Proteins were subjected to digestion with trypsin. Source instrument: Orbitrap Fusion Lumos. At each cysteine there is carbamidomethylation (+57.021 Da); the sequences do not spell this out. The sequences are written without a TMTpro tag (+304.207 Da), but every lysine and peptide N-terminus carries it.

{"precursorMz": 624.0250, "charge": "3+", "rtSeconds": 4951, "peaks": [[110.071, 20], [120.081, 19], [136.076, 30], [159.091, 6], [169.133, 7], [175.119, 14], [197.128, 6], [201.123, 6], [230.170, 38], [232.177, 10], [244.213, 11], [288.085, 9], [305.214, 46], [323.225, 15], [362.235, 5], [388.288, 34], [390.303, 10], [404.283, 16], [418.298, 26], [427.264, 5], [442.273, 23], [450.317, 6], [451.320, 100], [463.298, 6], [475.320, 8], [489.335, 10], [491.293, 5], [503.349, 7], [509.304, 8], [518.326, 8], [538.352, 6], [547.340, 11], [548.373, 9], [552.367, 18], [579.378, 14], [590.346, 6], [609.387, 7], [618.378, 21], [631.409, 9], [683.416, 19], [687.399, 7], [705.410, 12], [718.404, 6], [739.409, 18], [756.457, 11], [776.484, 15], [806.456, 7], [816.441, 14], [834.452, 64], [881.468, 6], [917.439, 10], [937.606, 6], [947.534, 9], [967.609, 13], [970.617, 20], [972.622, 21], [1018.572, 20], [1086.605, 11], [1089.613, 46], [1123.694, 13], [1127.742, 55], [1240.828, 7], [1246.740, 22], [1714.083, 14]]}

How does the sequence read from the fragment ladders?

Precursor record: m/z 624.0250 | charge 3+ | neutral mass 1869.053 Da.

The y ladder begins at 19.018 (water plus a proton) and is read from the C-terminus:
y1 451.320: +432.302 = K(+304.21)
y2 579.378: +128.058 = Q
y3 739.409: +160.031 = C(+57.02)
Difference between MH+ and the last y ion: 1130.65 = residues left unassigned

b series, read from the N-terminus, starting from a proton (1.007):
b1 418.298: +417.291 = L/I with the terminal +304.21
b2 489.335: +71.037 = A
b3 618.378: +129.043 = E
b4 705.410: +87.032 = S
b5 834.452: +129.042 = E
b6 947.534: +113.082 = L/I
b7 1018.572: +71.038 = A

Across the two ladders, b 1018.572 to the complement of y 739.409: 113.09 = L/I

Sequence matched: LAESEIALCQK (theoretical mass 1869.053 Da). The masses do not tell L from I, so that choice is not read from the ladders.

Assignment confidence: confident, 99%
Peak identities: whole tag 305.21 | a1 390.30 | b1 418.30 | y1 451.32 | b2 489.34 | y2 579.38 | b3 618.38 | b4-H2O 687.40 | b4 705.41 | y3 739.41 | a5 806.46 | b5-H2O 816.44 | b5 834.45 | b6 947.53 | b7 1018.57